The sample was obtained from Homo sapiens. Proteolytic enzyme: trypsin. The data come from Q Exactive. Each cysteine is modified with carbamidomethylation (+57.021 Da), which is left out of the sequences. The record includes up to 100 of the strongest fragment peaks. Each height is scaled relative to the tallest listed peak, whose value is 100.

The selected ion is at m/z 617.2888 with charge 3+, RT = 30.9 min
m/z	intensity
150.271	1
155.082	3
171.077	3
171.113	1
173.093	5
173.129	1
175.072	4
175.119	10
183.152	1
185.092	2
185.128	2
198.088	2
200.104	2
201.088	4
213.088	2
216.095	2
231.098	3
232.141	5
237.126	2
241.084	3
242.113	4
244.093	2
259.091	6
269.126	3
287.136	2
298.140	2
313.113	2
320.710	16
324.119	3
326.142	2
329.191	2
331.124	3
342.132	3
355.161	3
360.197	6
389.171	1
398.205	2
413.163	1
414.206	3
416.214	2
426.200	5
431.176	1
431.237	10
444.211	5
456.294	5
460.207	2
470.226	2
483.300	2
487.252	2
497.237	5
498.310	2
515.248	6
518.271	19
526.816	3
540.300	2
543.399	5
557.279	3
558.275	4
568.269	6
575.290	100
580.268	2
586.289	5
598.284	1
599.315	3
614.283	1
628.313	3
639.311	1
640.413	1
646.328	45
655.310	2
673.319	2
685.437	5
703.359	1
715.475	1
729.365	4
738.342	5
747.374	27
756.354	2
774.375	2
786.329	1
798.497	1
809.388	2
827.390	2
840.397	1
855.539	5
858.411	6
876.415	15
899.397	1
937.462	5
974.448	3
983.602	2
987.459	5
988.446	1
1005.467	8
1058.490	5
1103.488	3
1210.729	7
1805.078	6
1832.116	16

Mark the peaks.
internal-TA-H2O (155.082), internal-TA (173.093), y1 (175.119), internal-LA (185.128), internal-AQ (200.104), internal-AE (201.088), internal-ET-H2O (213.088), a3 (216.095), internal-ET (231.098), y2 (232.141), b3 (244.093), internal-SAQ-H2O (269.126), internal-SAQ (287.136), b4-H2O (313.113), b4 (331.124), y3 (360.197), internal-STAE (389.171), y4-NH3 (414.206), a5 (416.214), b5-H2O (426.200), internal-TAEE (431.176), y4 (431.237), b5 (444.211), a6 (487.252), b6-H2O (497.237), b6 (515.248), y5 (518.271), y6-H2O (557.279), b7-H2O (568.269), y6 (575.290), y12-H2O++ (580.268), b7 (586.289), y7-H2O (628.313), y7 (646.328), b8-H2O (655.310), b8 (673.319), y8-H2O (729.365), y8 (747.374), b9-H2O (756.354), b9 (774.375), b10-H2O (827.390), y9-H2O (858.411), y9 (876.415), b11 (974.448), y10-H2O (987.459), y10-NH3 (988.446), y10 (1005.467), y11-H2O (1058.490), b12 (1103.488)

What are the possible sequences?
AGN(deam)SLAASTAEETAGSAQGR
Probability correct: 0.95

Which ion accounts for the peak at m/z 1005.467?
mz=1005.467; ion=y10; description=the last 10 residues (EETAGSAQGR), charge 1+

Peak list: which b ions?
b3, b4, b5, b6, b7, b8, b9, b11 and b12.

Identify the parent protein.
Laminin subunit beta-2 (LAMB2, P55268), residues 1675 to 1694.